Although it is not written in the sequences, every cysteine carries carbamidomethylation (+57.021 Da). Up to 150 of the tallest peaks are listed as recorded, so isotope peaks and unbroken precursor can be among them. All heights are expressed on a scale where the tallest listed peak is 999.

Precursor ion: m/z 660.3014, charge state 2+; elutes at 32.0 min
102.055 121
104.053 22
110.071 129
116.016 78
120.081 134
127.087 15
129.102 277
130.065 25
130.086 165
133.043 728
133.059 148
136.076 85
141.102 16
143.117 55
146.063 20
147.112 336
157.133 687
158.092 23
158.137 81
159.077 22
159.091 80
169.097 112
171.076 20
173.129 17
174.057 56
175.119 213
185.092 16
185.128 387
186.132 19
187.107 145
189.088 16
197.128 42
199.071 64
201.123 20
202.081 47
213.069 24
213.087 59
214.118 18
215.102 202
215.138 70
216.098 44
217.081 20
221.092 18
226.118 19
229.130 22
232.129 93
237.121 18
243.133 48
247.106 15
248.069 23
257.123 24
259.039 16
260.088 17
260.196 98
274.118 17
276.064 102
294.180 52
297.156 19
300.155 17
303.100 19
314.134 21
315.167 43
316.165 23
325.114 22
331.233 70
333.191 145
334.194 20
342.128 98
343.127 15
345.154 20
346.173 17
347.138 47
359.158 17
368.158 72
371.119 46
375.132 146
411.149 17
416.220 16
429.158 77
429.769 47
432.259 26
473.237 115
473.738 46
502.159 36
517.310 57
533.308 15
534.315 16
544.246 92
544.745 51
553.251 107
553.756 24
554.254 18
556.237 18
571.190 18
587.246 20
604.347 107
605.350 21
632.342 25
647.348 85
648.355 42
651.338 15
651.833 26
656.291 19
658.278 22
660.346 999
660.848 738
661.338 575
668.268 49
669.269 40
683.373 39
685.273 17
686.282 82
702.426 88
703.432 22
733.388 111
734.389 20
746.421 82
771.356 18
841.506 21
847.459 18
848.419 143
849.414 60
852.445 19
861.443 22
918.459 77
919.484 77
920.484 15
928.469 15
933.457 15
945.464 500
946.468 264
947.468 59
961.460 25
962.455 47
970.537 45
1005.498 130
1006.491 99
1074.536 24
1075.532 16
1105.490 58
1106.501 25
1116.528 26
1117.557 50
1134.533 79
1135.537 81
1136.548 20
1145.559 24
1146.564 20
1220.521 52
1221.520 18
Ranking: {"VDCPDESWALK": 0.99}
Precursor error: +1.4 ppm
Bond coverage: 10 of 10
Source protein: Insulin-like growth factor 2 mRNA-binding protein 3 (IGF2BP3, O00425)
Neutral mass: 1318.588 Da
Fragment assignments: 147.112 = y1 | 260.196 = y2 | 331.233 = y3 | 517.310 = y4 | 604.347 = y5 | 733.388 = y6 | 848.419 = y7 | 945.464 = y8 | 473.237 = y8^2 | 1105.490 = y9 | 553.251 = y9^2 | 1220.521 = y10 | 215.102 = b2 | 375.132 = b3 | 129.102 = y1-H2O | 130.086 = y1-NH3 | 544.246 = y9-H2O^2 | 187.107 = a2 | 347.138 = a3 | 342.128 = internal-PDE | 345.154 = internal-SWA | 429.158 = internal-PDES | 502.159 = internal-CPDE | 102.055 = immonium E | 133.043 = immonium C(cam) | 159.091 = immonium W | 473.738 = y8^2 iso1 | 544.745 = y9-H2O^2 iso1 | 553.756 = y9^2 iso1 | 554.254 = y9^2 iso2 | 605.350 = y5 iso1 | 734.389 = y6 iso1 | 946.468 = y8 iso1 | 947.468 = y8 iso2 | 1106.501 = y9 iso1 | 1221.520 = y10 iso1

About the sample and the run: The sample originates from Homo sapiens. Conditions of this sample: run type: fraction series; strain: HCCLM3; material: cells; health: hepatocellular carcinoma; method: Q Exactive, data-dependent LC-MS/MS. Method used for fragmentation: HCD.